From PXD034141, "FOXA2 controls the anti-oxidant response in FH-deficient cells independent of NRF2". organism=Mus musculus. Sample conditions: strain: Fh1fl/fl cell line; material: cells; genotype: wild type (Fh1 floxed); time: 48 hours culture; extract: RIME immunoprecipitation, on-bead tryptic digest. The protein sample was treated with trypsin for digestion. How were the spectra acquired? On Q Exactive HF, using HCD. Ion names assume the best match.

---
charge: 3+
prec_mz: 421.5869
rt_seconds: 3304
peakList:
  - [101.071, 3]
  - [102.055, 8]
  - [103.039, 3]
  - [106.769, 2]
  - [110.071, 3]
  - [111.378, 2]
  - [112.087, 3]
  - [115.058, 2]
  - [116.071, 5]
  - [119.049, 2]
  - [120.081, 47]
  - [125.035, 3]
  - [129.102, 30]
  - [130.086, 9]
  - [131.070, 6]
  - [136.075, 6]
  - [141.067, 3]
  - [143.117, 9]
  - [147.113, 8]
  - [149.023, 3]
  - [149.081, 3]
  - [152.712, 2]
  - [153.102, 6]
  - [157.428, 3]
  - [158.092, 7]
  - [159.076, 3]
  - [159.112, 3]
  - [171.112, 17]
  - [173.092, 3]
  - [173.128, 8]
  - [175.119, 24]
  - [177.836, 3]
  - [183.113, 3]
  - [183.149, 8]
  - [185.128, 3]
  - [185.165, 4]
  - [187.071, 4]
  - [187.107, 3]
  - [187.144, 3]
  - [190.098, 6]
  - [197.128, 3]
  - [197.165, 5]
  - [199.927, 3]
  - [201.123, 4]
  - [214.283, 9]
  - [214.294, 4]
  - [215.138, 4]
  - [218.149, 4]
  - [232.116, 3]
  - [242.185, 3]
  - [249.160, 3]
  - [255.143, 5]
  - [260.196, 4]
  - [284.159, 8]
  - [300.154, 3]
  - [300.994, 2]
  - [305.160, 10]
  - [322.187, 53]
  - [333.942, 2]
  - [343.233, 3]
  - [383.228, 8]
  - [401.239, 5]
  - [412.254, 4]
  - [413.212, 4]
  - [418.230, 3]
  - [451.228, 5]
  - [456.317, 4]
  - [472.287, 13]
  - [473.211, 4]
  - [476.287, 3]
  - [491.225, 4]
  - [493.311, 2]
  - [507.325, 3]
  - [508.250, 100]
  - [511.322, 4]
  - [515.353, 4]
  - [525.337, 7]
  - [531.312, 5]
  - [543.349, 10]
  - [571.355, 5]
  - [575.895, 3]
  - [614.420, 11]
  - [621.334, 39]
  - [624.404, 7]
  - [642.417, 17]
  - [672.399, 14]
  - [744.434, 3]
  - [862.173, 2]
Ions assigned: 175.12 [y1], 322.19 [y2], 451.23 [y3], 508.25 [y4], 621.33 [y5], 242.19 [b2], 343.23 [b3], 456.32 [b4], 543.35 [b5], 642.42 [b6], 158.09 [y1-NH3], 305.16 [y2-NH3], 491.23 [y4-NH3], 525.34 [b5-H2O], 624.40 [b6-H2O], 515.35 [a5], 614.42 [a6], 143.12 [int(IG-CO)], 159.08 [int(GE-CO)], 159.11 [int(SV-CO)], 171.11 [int(IG)], 173.13 [int(LS-CO)], 183.11 [int(LS-H2O)], 187.07 [int(GE)], 187.11 [int(SV)], 187.14 [int(IT-CO)], 197.13 [int(IT-H2O)], 201.12 [int(LS)], 215.14 [int(IT)], 300.15 [int(IGE)], 401.24 [int(TLSV)], 102.06 [E immonium], 112.09 [R-NH3 immonium], 120.08 [F immonium]
Shortlist:
1. KITLSVIGEFR [99%]
PTMs: none | Calculated monoisotopic mass: 1261.7394 Da | Share of listed intensity explained: 62% | Bonds covered: 9 of 10 | Measured neutral mass: 1261.739 Da | Order not shown by the fragments: K1-I2